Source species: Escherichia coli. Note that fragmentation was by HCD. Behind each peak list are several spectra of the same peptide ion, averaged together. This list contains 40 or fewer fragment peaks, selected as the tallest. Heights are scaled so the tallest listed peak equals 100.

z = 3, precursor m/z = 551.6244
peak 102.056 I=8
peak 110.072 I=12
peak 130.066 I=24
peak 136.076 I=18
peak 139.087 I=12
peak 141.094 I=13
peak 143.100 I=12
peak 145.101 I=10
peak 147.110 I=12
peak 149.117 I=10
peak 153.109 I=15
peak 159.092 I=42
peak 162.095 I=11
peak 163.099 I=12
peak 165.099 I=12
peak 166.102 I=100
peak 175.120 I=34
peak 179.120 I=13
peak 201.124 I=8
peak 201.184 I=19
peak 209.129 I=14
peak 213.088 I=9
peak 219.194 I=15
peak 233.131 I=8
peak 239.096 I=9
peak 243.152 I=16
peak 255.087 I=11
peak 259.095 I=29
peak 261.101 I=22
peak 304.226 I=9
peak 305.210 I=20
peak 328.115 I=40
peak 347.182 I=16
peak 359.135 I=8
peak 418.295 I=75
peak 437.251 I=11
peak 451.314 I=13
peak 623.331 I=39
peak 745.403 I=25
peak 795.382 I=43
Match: [iTRAQ8plex]-LPDDIGDWYVR
How sure: very strong
Formula: C69[13C]7H113N18[15N]O22
Monoisotopic mass: 1651.8513 Da
Share of listed intensity explained: 43%
Bond coverage: 6 of 10
From protein: Multidrug efflux pump subunit AcrB (acrB, P31224)
Organism: Escherichia coli
Assignments:
peak 102.056 I=8 <?>
peak 110.072 I=12 <?>
peak 130.066 I=24 <?>
peak 136.076 I=18 <Y immonium>
peak 139.087 I=12 <?>
peak 141.094 I=13 <?>
peak 143.100 I=12 <?>
peak 145.101 I=10 <?>
peak 147.110 I=12 <?>
peak 149.117 I=10 <?>
peak 153.109 I=15 <?>
peak 159.092 I=42 <W immonium>
peak 162.095 I=11 <?>
peak 163.099 I=12 <?>
peak 165.099 I=12 <?>
peak 166.102 I=100 <?>
peak 175.120 I=34 <y1>
peak 179.120 I=13 <?>
peak 201.124 I=8 <?>
peak 201.184 I=19 <?>
peak 209.129 I=14 <?>
peak 213.088 I=9 <?>
peak 219.194 I=15 <?>
peak 233.131 I=8 <?>
peak 239.096 I=9 <?>
peak 243.152 I=16 <?>
peak 255.087 I=11 <?>
peak 259.095 I=29 <?>
peak 261.101 I=22 <?>
peak 304.226 I=9 <?>
peak 305.210 I=20 <intact tag>
peak 328.115 I=40 <internal-PDD>
peak 347.182 I=16 <?>
peak 359.135 I=8 <internal-GDW>
peak 418.295 I=75 <b1>
peak 437.251 I=11 <y3>
peak 451.314 I=13 <?>
peak 623.331 I=39 <y4>
peak 745.403 I=25 <b4>
peak 795.382 I=43 <y6>